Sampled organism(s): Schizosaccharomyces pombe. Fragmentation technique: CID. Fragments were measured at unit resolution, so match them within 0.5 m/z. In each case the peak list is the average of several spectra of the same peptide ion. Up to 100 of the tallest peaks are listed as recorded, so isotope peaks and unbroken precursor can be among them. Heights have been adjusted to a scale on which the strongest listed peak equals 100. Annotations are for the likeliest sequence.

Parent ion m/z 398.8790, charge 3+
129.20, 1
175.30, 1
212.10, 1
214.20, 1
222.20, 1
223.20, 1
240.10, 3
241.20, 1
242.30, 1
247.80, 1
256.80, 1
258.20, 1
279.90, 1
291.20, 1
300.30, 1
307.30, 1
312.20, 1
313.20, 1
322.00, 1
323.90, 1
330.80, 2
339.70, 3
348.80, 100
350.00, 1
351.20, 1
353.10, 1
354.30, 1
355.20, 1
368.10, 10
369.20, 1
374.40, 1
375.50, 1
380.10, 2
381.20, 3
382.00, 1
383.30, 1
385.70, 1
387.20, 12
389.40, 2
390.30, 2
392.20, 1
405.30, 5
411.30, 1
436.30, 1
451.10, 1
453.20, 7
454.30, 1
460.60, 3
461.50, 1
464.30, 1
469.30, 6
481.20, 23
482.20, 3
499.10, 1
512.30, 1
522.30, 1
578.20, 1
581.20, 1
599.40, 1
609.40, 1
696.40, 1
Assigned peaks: 348.80 y6++; 405.30 y7++; 469.30 y8++; 339.70 y6-H2O++; 240.10 b2-H2O; 368.10 b3-H2O; 481.20 b4-H2O; 369.20 b3-H2O isotope
Top candidate: EQQIPSTVHR - 90%
Modifications: none
Formula: C50H83N17O17
Explained intensity: 73%
Backbone bonds with an ion: 3 of 9
Protein: Small ribosomal subunit protein uS10 (rps20, O74893)
Location: 10-19
Order taken from the database: E1-Q2, P5-R10